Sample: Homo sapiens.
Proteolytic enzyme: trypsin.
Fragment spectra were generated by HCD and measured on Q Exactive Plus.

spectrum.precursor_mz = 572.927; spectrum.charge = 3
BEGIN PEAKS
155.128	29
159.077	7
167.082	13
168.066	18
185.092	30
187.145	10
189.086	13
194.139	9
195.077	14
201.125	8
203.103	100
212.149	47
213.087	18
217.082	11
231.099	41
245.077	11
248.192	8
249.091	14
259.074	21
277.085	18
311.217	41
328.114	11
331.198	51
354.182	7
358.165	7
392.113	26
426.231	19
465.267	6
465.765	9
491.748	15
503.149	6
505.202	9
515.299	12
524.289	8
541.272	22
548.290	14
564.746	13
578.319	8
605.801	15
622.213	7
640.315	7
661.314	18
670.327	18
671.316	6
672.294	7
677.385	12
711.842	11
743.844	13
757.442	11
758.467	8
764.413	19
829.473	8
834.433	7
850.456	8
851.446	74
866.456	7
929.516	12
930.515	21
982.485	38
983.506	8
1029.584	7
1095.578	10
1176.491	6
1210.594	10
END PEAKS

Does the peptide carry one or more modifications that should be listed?
Yes, it bears oxidation on M3, a heavy SILAC label on K10 and a heavy SILAC label on K15.

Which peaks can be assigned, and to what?
155.128	y1
212.149	y2
311.217	y3
541.272	y5
677.385	y6
764.413	y7
851.446	y8
426.231	y8^2
982.485	y9
491.748	y9^2
1095.578	y10
548.290	y10^2
1210.594	y11
605.801	y11^2
670.327	y12^2
743.844	y13^2
231.099	b2
622.213	b5
1176.491	b10
194.139	y2-18
834.433	y8-17
661.314	y12-18^2
711.842	y13-64^2
213.087	b2-18
203.103	a2
217.082	internal ED-28
245.077	internal ED
249.091	internal EM(ox)-28
259.074	internal EM(ox)-18
277.085	internal EM(ox)
358.165	internal EDL
392.113	internal M(ox)ED

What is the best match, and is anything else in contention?
TEM(ox)EDLMSSK(+8)DDVGK(+8)
Match confidence: 99%

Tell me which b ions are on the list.
b2, b5 and b10.